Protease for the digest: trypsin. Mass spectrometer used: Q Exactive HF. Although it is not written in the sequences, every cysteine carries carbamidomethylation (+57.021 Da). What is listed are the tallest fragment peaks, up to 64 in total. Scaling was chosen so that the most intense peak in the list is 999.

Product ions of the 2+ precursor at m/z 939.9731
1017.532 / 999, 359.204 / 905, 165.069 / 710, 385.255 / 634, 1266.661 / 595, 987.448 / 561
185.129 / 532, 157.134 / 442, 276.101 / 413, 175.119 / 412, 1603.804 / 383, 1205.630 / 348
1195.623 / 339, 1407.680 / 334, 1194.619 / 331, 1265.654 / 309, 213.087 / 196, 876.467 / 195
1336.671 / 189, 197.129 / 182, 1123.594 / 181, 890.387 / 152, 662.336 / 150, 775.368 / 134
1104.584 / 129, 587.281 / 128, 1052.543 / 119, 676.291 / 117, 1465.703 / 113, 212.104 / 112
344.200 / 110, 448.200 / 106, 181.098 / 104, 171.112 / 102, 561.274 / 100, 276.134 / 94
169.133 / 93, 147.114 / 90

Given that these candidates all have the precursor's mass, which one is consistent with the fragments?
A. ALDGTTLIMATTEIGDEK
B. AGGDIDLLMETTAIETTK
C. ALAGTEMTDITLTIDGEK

Answer: C (ALAGTEMTDITLTIDGEK).

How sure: very strong, 99%
Peak assignments:
147.11: y1
157.13: a2
185.13: b2
448.20: y4
662.34: y6
775.37: b8
876.47: y8
890.39: b9
1104.58: y10
1205.63: y11
1336.67: y12
1465.70: y13
1603.80: b16